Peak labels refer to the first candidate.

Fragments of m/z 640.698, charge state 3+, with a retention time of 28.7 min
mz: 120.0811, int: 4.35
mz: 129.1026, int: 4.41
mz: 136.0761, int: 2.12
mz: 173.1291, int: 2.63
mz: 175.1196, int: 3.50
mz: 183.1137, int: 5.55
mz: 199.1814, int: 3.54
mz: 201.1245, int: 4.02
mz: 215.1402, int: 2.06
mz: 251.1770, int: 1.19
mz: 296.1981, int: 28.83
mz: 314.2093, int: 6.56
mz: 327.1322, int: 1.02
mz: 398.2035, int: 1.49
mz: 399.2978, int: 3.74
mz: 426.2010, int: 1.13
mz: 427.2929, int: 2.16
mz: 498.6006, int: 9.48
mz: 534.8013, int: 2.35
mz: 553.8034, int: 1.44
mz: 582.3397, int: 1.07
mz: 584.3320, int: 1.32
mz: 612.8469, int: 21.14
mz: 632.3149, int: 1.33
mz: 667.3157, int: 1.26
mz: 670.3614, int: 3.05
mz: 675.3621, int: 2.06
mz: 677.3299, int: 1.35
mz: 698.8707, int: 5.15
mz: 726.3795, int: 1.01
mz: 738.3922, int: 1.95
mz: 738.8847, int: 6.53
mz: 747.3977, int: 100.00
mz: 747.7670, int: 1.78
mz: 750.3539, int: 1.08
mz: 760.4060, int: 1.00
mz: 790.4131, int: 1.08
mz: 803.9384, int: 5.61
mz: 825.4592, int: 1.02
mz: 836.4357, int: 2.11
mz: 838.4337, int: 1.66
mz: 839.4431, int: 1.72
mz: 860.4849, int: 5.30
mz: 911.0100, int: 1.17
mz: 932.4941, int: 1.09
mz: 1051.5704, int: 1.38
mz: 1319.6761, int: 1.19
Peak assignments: 175.1196 y1, 534.8013 y10++, 584.3320 y11++, 612.8469 y12++, 670.3614 y13++, 698.8707 y14++, 747.3977 y15++, 803.9384 y16++, 860.4849 y17++, 911.0100 y18++, 201.1245 b2, 314.2093 b3, 427.2929 b4, 1051.5704 y10-NH3, 738.3922 y15-H2O++, 738.8847 y15-NH3++, 183.1137 b2-H2O, 296.1981 b3-H2O, 173.1291 a2, 399.2978 a4, 215.1402 int(TL), 327.1322 int(PGDG), 426.2010 int(PGDGV)
Peptide candidates: {"VTLIPGDGVGPEIAQAARR": "very high, 99%"}
Calculated monoisotopic mass: 1919.0589 Da; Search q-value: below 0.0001; Residues the ladder does not order: G10-R18

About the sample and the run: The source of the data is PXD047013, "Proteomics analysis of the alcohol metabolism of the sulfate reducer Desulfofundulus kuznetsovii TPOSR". The sample analysed here came from Desulfofundulus sp. TPOSR. Conditions of this sample: strain: TPOSR (DSM 110707); genome: GCF_011393055.1; material: cells; treatment: lactate (20 mM) as electron donor; time: mid-exponential phase. Digestion was done with trypsin. MS2 spectra: HCD, acquired on Orbitrap Exploris 480.